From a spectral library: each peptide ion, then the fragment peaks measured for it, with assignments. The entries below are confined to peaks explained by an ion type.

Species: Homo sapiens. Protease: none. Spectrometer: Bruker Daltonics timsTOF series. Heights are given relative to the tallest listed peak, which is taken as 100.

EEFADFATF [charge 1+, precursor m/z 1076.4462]
334.135|62 (int. FAD)
406.156|23 (b3)
467.224|17 (y4-H2O)
477.194|34 (b4)
481.201|30 (int. FADF)
564.230|14 (a5)
574.200|59 (b5-H2O)
592.220|74 (b5)
600.253|28 (y5)
653.290|38 (y6-H2O)
671.297|20 (y6)
711.296|37 (a6)
721.276|55 (b6-H2O)
739.287|78 (b6)
782.338|20 (a7)
792.322|33 (b7-H2O)
800.353|14 (y7-H2O)
810.328|100 (b7)
818.360|31 (y7)
893.361|44 (b8-H2O)
911.373|73 (b8)
1058.436|71 (prec-H2O)
ID confidence: secure

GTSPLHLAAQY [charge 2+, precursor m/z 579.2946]
293.111|9 (y2-NH3)
435.230|9 (int. SPLH)
480.240|7 (b10-NH3++)
532.322|21 (int. PLHLA)
570.791|15 (prec-NH3++)
593.301|16 (b6)
603.350|12 (int. PLHLAA)
678.396|13 (a7)
688.370|8 (b7-H2O)
702.346|7 (y6)
706.377|33 (b7)
749.425|12 (a8)
759.405|7 (b8-H2O)
760.419|5 (b8-H2O isotope)
777.420|48 (b8)
798.413|8 (y7-NH3)
820.468|6 (a9)
830.438|6 (b9-H2O)
848.460|100 (b9)
895.453|11 (y8-NH3)
912.486|33 (y8)
948.512|8 (a10)
959.493|7 (b10-NH3)
976.519|54 (b10)
982.495|11 (y9-NH3)
ID confidence: secure

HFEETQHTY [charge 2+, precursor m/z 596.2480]
396.162|12 (b3-H2O)
402.176|19 (y3-H2O)
420.181|24 (y3)
543.213|17 (b4)
626.250|25 (b5-H2O)
644.266|14 (b5)
754.308|12 (b6-H2O)
760.324|35 (y6-H2O)
772.317|100 (b6)
889.364|18 (y7-H2O)
909.374|76 (b7)
1010.422|58 (b8)
1036.431|33 (y8-H2O)
ID confidence: secure

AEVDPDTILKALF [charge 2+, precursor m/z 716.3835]
279.166|2 (y2)
300.150|2 (b3)
314.131|3 (int. PDT)
415.178|13 (b4)
427.217|7 (int. PDTI)
429.159|3 (int. DPDT)
478.296|14 (y4)
540.298|6 (int. PDTIL)
541.784|2 (b10++)
591.382|15 (y5)
668.392|11 (int. PDTILK)
704.463|9 (y6)
728.303|4 (b7)
805.513|12 (y7)
823.375|4 (b8-H2O)
841.388|10 (b8)
920.536|8 (y8)
936.464|3 (b9-H2O)
954.490|16 (b9)
999.583|8 (y9-H2O)
1017.594|100 (y9)
1082.564|5 (b10)
1114.614|2 (y10-H2O)
1125.610|3 (a11)
1132.620|34 (y10)
1135.594|3 (b11-H2O)
1153.604|35 (b11)
1231.686|16 (y11)
1238.692|11 (a12)
1266.689|9 (b12)
1431.748|6 (prec)
ID confidence: secure

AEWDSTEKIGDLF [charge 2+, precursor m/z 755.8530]
279.166|6 (y2)
302.108|10 (int. WD)
502.189|15 (b4)
559.270|17 (b10++)
589.223|16 (b5)
692.391|18 (y6)
747.350|29 (prec-NH3++)
821.434|26 (y7)
904.469|10 (y8-H2O)
922.483|42 (y8)
1009.517|74 (y9)
1032.483|16 (a9)
1060.486|25 (b9)
1117.511|18 (b10)
1124.542|74 (y10)
1232.532|97 (b11)
1293.605|28 (y11-NH3)
1310.623|100 (y11)
1327.617|7 (b12-H2O)
1345.635|17 (b12)
1510.704|38 (prec)
ID confidence: secure